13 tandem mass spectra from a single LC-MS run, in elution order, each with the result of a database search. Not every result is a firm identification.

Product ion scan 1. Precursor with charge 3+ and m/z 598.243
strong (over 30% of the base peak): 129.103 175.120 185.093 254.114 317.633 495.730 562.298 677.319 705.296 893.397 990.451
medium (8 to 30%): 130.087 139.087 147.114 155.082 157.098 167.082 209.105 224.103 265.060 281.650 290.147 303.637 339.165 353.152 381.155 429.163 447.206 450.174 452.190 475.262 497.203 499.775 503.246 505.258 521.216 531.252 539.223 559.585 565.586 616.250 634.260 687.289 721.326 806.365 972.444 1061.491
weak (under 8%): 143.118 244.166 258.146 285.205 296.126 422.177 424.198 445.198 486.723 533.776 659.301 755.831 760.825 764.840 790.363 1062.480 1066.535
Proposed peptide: S(ph)PSGGEHAPSEDSGKDR (confidence 0.95)
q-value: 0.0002 | Protein match: Phosphatidylinositol-3-phosphate phosphatase MTMR7 (Mtmr7, Q9Z2C9) | Position in protein: 634-650 | Precursor neutral mass: 1791.707 Da
Peak identities:
y1 175.120
y2 290.147
y4 475.262
y5 562.298
y5++ 281.650
y6 677.319
y6++ 339.165
y7 806.365
y8 893.397
y8++ 447.206
y9 990.451
y9++ 495.730
y10 1061.491
y10++ 531.252
y14++ 721.326
y15++ 764.840
b2 265.060
y9-H2O 972.444
y9-H2O++ 486.723
y15-H2O++ 755.831
b2-H3PO4 167.082
b3-H3PO4 254.114
b6-H3PO4 497.203
b7-H3PO4 634.260
b7-H3PO4++ 317.633
b8-H3PO4 705.296
b8-H3PO4++ 353.152
b10-H3PO4++ 445.198
b16-H3PO4++ 760.825
prec-H3PO4+++ 565.586
internal-PS-CO 157.098
internal-PS 185.093
internal-HA 209.105
internal-GGEH 381.155
internal-PSED 429.163

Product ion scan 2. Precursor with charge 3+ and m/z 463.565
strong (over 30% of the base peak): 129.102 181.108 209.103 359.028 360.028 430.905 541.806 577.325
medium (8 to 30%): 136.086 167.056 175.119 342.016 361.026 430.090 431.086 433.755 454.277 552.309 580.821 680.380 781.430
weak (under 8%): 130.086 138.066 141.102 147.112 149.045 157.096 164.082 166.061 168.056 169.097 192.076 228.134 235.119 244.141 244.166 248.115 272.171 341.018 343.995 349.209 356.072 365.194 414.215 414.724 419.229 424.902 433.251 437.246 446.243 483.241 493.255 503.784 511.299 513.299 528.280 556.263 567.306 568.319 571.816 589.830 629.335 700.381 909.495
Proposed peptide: HAGVQTSRPIS(ph)R (confidence 0.95)
Protein match: Cerebellar degeneration-related protein 2-like (Cdr2l, A2A6T1) | Position in protein: 383-394 | Precursor neutral mass: 1387.673 Da
Peak identities:
y1 175.119
b2 209.103
b4 365.194
b5 493.255
y2-H3PO4 244.141
y4-H3PO4 454.277
y6-H3PO4++ 349.209
y9-H3PO4++ 513.299
y10-H3PO4++ 541.806
y11-H3PO4++ 577.325
b3-H2O 248.115
a2 181.108
prec-H3PO4+++ 430.905
internal-GV-CO 129.102
internal-GV 157.096
internal-VQ 228.134

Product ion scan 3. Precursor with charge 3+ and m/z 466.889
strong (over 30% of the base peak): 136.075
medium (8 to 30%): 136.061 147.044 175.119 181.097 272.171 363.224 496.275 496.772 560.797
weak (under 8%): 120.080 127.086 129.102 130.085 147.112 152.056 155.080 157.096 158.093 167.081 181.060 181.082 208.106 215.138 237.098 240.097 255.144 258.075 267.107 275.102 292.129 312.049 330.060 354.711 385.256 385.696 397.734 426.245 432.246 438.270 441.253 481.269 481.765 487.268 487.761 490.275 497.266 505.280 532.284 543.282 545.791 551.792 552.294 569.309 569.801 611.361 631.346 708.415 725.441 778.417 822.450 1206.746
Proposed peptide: YQQSS(ph)PSRLPR (confidence 0.95)
Precursor neutral mass: 1397.645 Da
Peak identities:
y1 175.119
y2 272.171
y3 385.256
y6 725.441
y6++ 363.224
b2 292.129
y1-NH3 158.093
y2-NH3 255.144
y5-NH3 611.361
y6-NH3 708.415
y6-NH3++ 354.711
y7-H3PO4++ 397.734
y8-H3PO4++ 441.253
y9-H3PO4++ 505.280
y10-H3PO4++ 569.309
b2-NH3 275.102
imm Y 136.075

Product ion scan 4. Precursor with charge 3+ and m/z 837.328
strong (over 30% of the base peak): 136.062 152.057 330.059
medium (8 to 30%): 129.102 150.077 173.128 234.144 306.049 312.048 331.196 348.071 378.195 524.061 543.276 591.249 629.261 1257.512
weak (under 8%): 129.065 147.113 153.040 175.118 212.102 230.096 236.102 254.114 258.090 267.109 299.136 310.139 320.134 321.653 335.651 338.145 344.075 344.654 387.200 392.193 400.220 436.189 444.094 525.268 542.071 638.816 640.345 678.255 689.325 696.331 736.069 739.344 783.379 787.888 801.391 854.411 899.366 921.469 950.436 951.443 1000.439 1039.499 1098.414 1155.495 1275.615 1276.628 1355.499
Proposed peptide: HEAPSS(ph)PLAGQPC(cam)GDDQNAS(ph)PSK (confidence 0.70); or HEAPS(ph)SPLAGQPC(cam)GDDQNAS(ph)PSK (confidence 0.30)
These differ only in where the modification sits.
Protein match: Nuclear receptor corepressor 1 (Ncor1, Q5RIM6) | Position in protein: 154-176 | Precursor neutral mass: 2508.962 Da
Peak identities for the leading candidate:
y1 147.113
y2 234.144
y3 331.196
y10 1098.414
y12 1355.499
y12++ 678.255
b2 267.109
b3 338.145
b8 899.366
b11 1155.495
y1-H2O 129.102
y4-H3PO4 400.220
y10-H3PO4 1000.439
y12-H3PO4 1257.512
y12-H3PO4++ 629.261
b3-H2O 320.134
b6-H3PO4 591.249
b7-H3PO4++ 344.654
b8-H3PO4 801.391

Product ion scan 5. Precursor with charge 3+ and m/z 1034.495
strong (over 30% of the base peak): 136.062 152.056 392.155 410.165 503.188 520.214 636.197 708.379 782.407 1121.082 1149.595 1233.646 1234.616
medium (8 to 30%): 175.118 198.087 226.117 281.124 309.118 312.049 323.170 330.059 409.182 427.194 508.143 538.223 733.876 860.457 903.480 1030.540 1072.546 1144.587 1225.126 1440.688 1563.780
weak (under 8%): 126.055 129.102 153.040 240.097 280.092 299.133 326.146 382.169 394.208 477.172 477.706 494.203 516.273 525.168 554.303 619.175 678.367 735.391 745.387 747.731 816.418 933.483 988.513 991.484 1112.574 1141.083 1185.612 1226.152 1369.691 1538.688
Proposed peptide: (pyro)-QTS(ph)QQPAGPPAQQRPPPQGGPPQPGPGPQR (confidence 0.60); or (pyro)-QT(ph)SQQPAGPPAQQRPPPQGGPPQPGPGPQR (confidence 0.35)
These differ only in where the modification sits.
Protein match: Synapsin-1 (Syn1, O88935) | Position in protein: 447-476 | Precursor neutral mass: 3100.463 Da
Peak identities for the leading candidate:
y1 175.118
y5 554.303
y7 708.379
y9 933.483
y10 1030.540
y12 1144.587
y14 1369.691
y15++ 733.876
y16 1563.780
y16++ 782.407
y17++ 860.457
y19++ 988.513
y21++ 1072.546
y22++ 1121.082
y23++ 1149.595
y25++ 1233.646
b4 508.143
b5 636.197
b14 1538.688
y22-NH3++ 1112.574
y23-NH3++ 1141.083
y25-NH3++ 1225.126
b4-H3PO4 410.165
b5-H3PO4 538.223
b5-NH3 619.175
b14-H3PO4 1440.688
internal-QP 226.117
internal-PPQ 323.170
internal-PPAQ 394.208
internal-TS(ph)QQ 525.168
internal-PPAQQR 678.367

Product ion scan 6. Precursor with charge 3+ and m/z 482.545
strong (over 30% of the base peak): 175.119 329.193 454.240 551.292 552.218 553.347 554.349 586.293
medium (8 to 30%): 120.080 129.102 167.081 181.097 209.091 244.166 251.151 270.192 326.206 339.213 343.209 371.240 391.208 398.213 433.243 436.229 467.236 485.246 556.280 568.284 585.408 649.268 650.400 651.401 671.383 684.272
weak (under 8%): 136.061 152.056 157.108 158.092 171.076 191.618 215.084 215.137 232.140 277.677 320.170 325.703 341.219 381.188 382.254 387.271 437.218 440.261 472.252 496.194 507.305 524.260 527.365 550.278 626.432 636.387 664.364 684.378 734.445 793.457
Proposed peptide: RIS(ph)DPLTSS(ph)PGR (confidence 0.98)
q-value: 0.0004 | Protein match: DNA replication licensing factor MCM2 (Mcm2, P97310) | Position in protein: 19-30 | Precursor neutral mass: 1444.613 Da
Peak identities:
y1 175.119
y2 232.140
y3 329.193
y4 496.194
y6 684.272
b2 270.192
b4 552.218
b5 649.268
y1-H2O 157.108
y1-NH3 158.092
y4-H3PO4 398.213
y5-H3PO4 485.246
y6-H3PO4 586.293
b3-H3PO4 339.213
b4-H3PO4 454.240
b5-H3PO4 551.292
internal-LT 215.137

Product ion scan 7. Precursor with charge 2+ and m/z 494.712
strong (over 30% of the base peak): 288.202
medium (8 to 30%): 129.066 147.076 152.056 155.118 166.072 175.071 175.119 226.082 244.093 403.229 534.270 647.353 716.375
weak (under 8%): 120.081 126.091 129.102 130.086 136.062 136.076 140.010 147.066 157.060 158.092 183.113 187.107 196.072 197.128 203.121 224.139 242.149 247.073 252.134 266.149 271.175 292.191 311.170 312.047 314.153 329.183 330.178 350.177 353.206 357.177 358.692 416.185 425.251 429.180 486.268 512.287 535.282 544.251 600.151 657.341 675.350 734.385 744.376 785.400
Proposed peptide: SSS(ph)LMDIR (confidence 0.95)
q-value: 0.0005 | Protein match: Alsin (Als2, Q920R0) | Position in protein: 458-465 | Precursor neutral mass: 987.409 Da
Peak identities:
y1 175.119
y2 288.202
y3 403.229
y4 534.270
y5 647.353
b2 175.071
y1-NH3 158.092
y2-NH3 271.175
y6-H3PO4 716.375
y6-H3PO4++ 358.692
b2-H2O 157.060
b3-H3PO4 244.093
b4-H3PO4 357.177
a2 147.076
internal-MD 247.073

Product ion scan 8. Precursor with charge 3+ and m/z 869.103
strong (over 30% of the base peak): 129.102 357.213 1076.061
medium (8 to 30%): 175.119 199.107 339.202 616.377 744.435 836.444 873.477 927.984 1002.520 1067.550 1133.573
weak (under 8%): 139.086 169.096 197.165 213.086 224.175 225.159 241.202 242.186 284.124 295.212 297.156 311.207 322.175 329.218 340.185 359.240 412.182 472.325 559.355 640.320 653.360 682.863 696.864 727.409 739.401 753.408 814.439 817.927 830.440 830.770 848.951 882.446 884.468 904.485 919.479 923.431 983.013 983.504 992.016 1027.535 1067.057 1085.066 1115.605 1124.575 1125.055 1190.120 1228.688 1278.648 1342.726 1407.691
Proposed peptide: KLDPAQSAS(ph)RENLLEEQGSIALR (confidence 0.98)
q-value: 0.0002 | Protein match: Spectrin alpha chain, non-erythrocytic 1 (Sptan1, P16546) | Position in protein: 1023-1045 | Precursor neutral mass: 2604.287 Da
Peak identities:
y1 175.119
y3 359.240
y4 472.325
y5 559.355
y6 616.377
y7 744.435
y8 873.477
y9 1002.520
y10 1115.605
y11 1228.688
y12 1342.726
y14++ 814.439
y20++ 1125.055
b2 242.186
b3 357.213
b6 653.360
y7-NH3 727.409
y15-H3PO4++ 848.951
y16-H3PO4++ 884.468
y17-H3PO4++ 927.984
y18-H3PO4++ 992.016
y19-H3PO4++ 1027.535
y20-H3PO4++ 1076.061
y21-H3PO4++ 1133.573
y22-H3PO4++ 1190.120
b2-H2O 224.175
b2-NH3 225.159
b3-H2O 339.202
b3-NH3 340.185
b12-H3PO4++ 640.320
b13-H3PO4++ 696.864
b14-H3PO4++ 753.408
b15-H3PO4++ 817.927
b16-H3PO4++ 882.446
a3 329.218
prec-H3PO4+++ 836.444
internal-PA 169.096
internal-DP 213.086
internal-DPA 284.124
internal-PAQ 297.156
internal-DPAQ 412.182

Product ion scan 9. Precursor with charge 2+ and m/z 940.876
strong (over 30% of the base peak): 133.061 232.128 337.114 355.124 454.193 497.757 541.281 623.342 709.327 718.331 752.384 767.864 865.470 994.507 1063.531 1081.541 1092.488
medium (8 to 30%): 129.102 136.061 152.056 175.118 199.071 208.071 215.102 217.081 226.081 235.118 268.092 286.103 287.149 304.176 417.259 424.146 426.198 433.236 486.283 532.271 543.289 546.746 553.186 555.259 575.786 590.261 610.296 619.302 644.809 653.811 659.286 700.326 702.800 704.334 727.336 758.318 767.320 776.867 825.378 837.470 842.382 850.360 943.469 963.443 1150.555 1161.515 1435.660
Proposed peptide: FRIS(ph)HELESSS(ph)SEVN (confidence 0.40); or FRIS(ph)HELESSSS(ph)EVN (confidence 0.35); or FRIS(ph)HELESS(ph)SSEVN (confidence 0.20)
These differ only in where the modification sits.
Protein match: Osteopontin (Spp1, P10923) | Position in protein: 280-294 | Precursor neutral mass: 1879.737 Da
Peak identities for the leading candidate:
y1 133.061
y2 232.128
b2 304.176
b3 417.259
b6 850.360
b7 963.443
b8 1092.488
b8++ 546.746
b9++ 590.261
y2-NH3 215.102
b2-NH3 287.149
b4-H3PO4 486.283
b5-H3PO4 623.342
b6-H3PO4 752.384
b7-H3PO4 865.470
b7-H3PO4++ 433.236
b8-H3PO4 994.507
b8-H3PO4++ 497.757
b9-H3PO4 1081.541
b9-H2O 1161.515
internal-ES-H2O 199.071
internal-ES 217.081

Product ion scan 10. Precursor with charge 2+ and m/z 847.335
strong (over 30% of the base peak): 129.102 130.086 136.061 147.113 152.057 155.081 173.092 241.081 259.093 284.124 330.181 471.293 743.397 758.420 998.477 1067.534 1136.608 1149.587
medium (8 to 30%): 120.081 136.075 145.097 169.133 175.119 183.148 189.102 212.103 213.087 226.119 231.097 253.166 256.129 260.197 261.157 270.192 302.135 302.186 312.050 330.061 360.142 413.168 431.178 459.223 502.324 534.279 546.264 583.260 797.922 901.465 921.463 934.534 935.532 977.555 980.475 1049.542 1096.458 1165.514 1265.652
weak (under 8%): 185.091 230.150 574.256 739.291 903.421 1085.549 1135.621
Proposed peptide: ATEEPS(ph)GTGS(ph)DELIK (confidence 0.90); or ATEEPS(ph)GT(ph)GSDELIK (confidence 0.05)
These differ only in where the modification sits.
Protein match: Caveolae-associated protein 1 (Cavin1, O54724) | Position in protein: 33-47 | Precursor neutral mass: 1692.655 Da
Peak identities for the leading candidate:
y1 147.113
y2 260.197
y4 502.324
b2 173.092
b3 302.135
b4 431.178
y1-H2O 129.102
y1-NH3 130.086
y7-H3PO4 743.397
y9-H3PO4 901.465
y11-H3PO4 1165.514
y11-H3PO4++ 583.260
b2-H2O 155.081
b3-H2O 284.124
b4-H2O 413.168
a2 145.097
internal-TEE 360.142

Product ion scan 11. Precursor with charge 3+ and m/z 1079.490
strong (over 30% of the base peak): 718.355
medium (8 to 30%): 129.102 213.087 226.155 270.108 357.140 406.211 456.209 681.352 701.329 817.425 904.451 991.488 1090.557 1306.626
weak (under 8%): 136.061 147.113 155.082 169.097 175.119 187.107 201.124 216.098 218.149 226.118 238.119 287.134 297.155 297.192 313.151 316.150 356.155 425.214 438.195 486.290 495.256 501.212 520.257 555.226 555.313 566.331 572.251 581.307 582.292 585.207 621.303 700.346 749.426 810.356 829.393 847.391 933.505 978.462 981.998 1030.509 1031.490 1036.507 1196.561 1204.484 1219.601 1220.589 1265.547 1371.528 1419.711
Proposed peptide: VSGPDPKPGSNC(cam)S(ph)PAQSALSEVSSVPTNGMAK (confidence 0.85); or VSGPDPKPGSNC(cam)SPAQS(ph)ALSEVSSVPTNGMAK (confidence 0.10)
These differ only in where the modification sits.
Protein match: Ubiquitin-like modifier-activating enzyme 1 (Uba1, Q02053) | Position in protein: 12-43 | Precursor neutral mass: 3235.448 Da
Peak identities for the leading candidate:
y1 147.113
y2 218.149
y4 406.211
y5 520.257
y6 621.303
y7 718.355
y8 817.425
y9 904.451
y10 991.488
y11 1090.557
y12 1219.601
y13 1306.626
y14 1419.711
b2 187.107
b5 456.209
b7 681.352
b11 1036.507
y1-H2O 129.102
y2-NH3 201.124
y7-H2O 700.346
y7-NH3 701.329
b2-H2O 169.097
b3-H2O 226.118
b5-H2O 438.195
b13-H3PO4 1265.547
internal-GP 155.082
internal-PD 213.087
internal-QS 216.098
internal-PK 226.155
internal-GPD 270.108
internal-AQS 287.134
internal-PAQ 297.155
internal-PTN 313.151
internal-SEV 316.150
internal-PGSN 356.155
internal-SGPD 357.140
internal-PTNGM 501.212
internal-PTNGMA 572.251
internal-PKPGSN 581.307

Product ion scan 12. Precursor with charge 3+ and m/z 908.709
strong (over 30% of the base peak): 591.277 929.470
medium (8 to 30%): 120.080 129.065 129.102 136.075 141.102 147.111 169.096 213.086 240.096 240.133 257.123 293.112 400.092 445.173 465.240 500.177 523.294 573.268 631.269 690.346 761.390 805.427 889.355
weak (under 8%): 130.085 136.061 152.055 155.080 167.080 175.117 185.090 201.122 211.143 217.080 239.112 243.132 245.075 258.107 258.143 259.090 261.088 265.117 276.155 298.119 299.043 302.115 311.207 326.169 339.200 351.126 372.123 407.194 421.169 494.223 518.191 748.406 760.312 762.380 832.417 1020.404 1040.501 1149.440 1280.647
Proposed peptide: S(ph)MTSELEEMEYEQQPAAVPSMEK (confidence 0.85); or SMT(ph)SELEEMEYEQQPAAVPSMEK (confidence 0.10)
These differ only in where the modification sits.
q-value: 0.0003 | Protein match: SH3 and multiple ankyrin repeat domains protein 1 (Shank1, D3YZU4) | Position in protein: 788-810 | Precursor neutral mass: 2723.105 Da
Peak identities for the leading candidate:
y1 147.111
y2 276.155
y3 407.194
y4 494.223
y5 591.277
y6 690.346
y7 761.390
y8 832.417
y9 929.470
y9++ 465.240
b2 299.043
b3 400.092
y1-H2O 129.102
y1-NH3 130.085
y2-H2O 258.143
y5-H2O 573.268
y10-NH3 1040.501
b3-H3PO4 302.115
b5-H3PO4 518.191
b6-H3PO4 631.269
b7-H3PO4 760.312
b8-H3PO4 889.355
b9-H3PO4 1020.404
b10-H3PO4 1149.440
internal-PA-CO 141.102
internal-PS-H2O 167.080
internal-PA 169.096
internal-PS 185.090
internal-SE 217.080
internal-EQ-H2O 240.096
internal-PAA 240.133
internal-EL 243.132
internal-QQ 257.123
internal-EQ 258.107
internal-EE 259.090
internal-EM 261.088
internal-EY-CO 265.117
internal-EY 293.112
internal-PAAV 339.200
internal-YEQ 421.169
internal-PSME 445.173
imm Y 136.075

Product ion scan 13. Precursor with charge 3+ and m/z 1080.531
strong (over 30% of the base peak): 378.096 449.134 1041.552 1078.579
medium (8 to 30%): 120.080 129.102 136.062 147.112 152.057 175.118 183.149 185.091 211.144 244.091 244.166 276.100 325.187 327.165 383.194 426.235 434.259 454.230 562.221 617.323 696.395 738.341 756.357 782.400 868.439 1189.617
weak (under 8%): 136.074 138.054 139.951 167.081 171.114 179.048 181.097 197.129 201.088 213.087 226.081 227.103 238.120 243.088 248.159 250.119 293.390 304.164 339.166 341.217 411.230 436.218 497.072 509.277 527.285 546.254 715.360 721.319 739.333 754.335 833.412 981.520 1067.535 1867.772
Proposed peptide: S(ph)NTPTSSVPSAAVTPLNESLQPLGDYVSVTK (confidence 0.30); or SNT(ph)PTSSVPSAAVTPLNESLQPLGDYVSVTK (confidence 0.15); or SNTPTSS(ph)VPSAAVTPLNESLQPLGDYVSVTK (confidence 0.15); or SNTPTS(ph)SVPSAAVTPLNESLQPLGDYVSVTK (confidence 0.05)
These differ only in where the modification sits.
Precursor neutral mass: 3238.571 Da
Peak identities for the leading candidate:
y1 147.112
y2 248.159
y4 434.259
y6 696.395
y8 868.439
y9 981.520
y10 1078.579
y1-H2O 129.102
y11-NH3 1189.617
b8-H3PO4 756.357
internal-PLN 325.187
internal-PSAA 327.165
internal-PLGD 383.194
internal-TPLN 426.235
internal-PLNE 454.230
internal-PSAAVT 527.285
internal-PLGDY 546.254
imm Y 136.074

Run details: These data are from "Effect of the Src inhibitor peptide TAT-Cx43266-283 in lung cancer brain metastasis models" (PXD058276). In terms of species, the sample is from Mus musculus. Sample conditions: extract: phosphopeptides (titanium dioxide enrichment). The protease used was trypsin. Recorded on Q Exactive.